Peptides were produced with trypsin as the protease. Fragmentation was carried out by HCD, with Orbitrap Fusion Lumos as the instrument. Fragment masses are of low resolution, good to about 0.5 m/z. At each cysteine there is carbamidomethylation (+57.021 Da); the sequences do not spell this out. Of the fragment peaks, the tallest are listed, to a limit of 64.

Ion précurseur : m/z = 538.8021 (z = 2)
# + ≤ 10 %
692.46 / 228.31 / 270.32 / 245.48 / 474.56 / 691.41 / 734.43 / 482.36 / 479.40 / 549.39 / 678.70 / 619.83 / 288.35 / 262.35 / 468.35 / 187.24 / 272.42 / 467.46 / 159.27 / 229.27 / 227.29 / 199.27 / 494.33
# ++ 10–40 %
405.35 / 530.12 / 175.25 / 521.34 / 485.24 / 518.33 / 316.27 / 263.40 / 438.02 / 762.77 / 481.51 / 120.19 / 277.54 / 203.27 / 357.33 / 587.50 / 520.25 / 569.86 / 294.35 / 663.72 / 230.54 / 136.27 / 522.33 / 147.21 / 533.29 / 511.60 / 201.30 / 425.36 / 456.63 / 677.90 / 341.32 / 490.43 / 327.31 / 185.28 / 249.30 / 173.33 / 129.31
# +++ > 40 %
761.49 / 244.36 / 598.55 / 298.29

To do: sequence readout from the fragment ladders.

The precursor at m/z 538.8021, charge 2+, has a neutral mass of 1075.590 Da.

With water plus a proton (19.018) as the starting point, the y ladder from the C-terminus reads:
y1 147.21: +128.19 = K/Q
y2 244.36: +97.15 = P
y3 357.33: +112.97 = L/I
y4 485.24: +127.91 = K/Q
y5 598.55: +113.31 = L/I
y6 761.49: +162.94 = Y
From: last y ion; to: whole peptide (MH+); difference: 315.11 = a gap consistent with E + W

b ladder as read from the N-terminus, with a proton (1.007) as the base:
b2 203.27: +202.26 = a gap consistent with A + M, or D + S, or T + T
b3 316.27: +113.00 = L/I
b4 479.40: +163.13 = Y

So far the sequence reads <202.26>LYL(K/Q)LP(K/Q), with masses in place of the unread parts. Any L could be I.

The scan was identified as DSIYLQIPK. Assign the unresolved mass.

Gap 202.26 -> DS (202.059)
Calculated mass 1075.591 Da; observed 1075.590 Da.

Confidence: firm
Identified fragments:
y6 761.49
y2 244.36
y5 598.55
b3-H2O 298.29
prec-H2O²⁺ 530.12
a2 175.25
y4 485.24
b3 316.27
y7²⁺ 438.02
y8²⁺ 481.51
b2 203.27
y3 357.33
imm(Y) 136.27
y1 147.21
b2-H2O 185.28
y1-H2O 129.31
b4 479.40
a3 288.35
y4-NH3 468.35
y4-H2O 467.46
y2-NH3 227.29